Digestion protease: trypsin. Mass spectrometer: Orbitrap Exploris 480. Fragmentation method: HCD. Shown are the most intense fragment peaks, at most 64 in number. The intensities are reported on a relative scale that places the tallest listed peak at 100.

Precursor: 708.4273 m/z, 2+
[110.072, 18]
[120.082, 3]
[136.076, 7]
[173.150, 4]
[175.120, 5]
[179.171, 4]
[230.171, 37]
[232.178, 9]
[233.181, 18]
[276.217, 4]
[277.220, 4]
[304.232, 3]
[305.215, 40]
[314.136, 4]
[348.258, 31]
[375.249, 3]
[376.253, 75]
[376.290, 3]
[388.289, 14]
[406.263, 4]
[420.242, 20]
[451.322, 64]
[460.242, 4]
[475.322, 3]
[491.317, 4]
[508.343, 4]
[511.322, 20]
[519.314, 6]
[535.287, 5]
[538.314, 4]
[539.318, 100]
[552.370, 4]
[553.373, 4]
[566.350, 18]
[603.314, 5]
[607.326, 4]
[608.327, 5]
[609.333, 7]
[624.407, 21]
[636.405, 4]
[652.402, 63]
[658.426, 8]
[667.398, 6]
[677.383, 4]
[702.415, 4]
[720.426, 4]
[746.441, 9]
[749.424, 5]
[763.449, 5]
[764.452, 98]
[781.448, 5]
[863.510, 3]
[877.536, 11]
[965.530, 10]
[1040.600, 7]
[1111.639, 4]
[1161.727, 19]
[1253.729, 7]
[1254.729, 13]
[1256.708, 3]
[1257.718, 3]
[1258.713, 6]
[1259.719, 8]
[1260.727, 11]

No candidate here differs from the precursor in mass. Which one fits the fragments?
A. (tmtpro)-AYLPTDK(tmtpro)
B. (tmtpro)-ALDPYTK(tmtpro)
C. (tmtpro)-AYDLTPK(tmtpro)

A fits best.

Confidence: confident
Ion assignments:
136.08  Imm-Y
305.22  intact tag
314.14  internal-PTD
348.26  a1
376.25  b1
451.32  y1
511.32  a2
539.32  b2
566.35  y2
624.41  a3
652.40  b3
667.40  y3
746.44  y4-18
764.45  y4
877.54  y5
965.53  b6
1040.60  y6